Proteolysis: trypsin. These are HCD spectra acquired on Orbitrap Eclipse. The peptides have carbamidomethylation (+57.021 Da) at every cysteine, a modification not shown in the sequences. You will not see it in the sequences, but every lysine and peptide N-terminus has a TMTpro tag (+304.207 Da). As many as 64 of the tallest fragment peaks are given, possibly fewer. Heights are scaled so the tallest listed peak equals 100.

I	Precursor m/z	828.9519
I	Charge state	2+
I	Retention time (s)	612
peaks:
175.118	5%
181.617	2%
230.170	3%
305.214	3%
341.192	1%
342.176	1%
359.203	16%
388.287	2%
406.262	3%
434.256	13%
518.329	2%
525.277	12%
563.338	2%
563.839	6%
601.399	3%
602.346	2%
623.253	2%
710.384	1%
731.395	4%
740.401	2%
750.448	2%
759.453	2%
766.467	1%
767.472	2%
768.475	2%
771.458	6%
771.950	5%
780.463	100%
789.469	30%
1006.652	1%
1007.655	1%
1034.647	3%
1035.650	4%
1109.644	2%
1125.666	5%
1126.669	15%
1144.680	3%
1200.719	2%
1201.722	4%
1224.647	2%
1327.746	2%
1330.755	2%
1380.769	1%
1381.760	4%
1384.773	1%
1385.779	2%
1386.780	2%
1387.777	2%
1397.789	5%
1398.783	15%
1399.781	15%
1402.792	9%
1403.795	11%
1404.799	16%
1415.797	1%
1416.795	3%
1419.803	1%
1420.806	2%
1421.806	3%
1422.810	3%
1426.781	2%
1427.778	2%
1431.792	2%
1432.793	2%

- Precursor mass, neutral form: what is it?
  Applying (m/z − 1.00728) × 2 yields 1655.889 Da.

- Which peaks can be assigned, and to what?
  175.118 (y1); 359.203 (y3); 623.253 (y5); 434.256 (b1); 602.346 (b3); 1034.647 (b4); 341.192 (y3-H2O); 342.176 (y3-NH3); 525.277 (y5-H3PO4); 1125.666 (y8-H3PO4); 563.338 (y8-H3PO4²⁺); 1200.719 (b6-H3PO4); 406.262 (a1); 1006.652 (a4); 305.214 (tag ion); 1007.655 (a4 isotope)

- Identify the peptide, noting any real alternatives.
  1. EPAKPS[Phospho]PSR (prob. 99%)

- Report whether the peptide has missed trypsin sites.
  None present.

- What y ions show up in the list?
  y1, y3 and y5.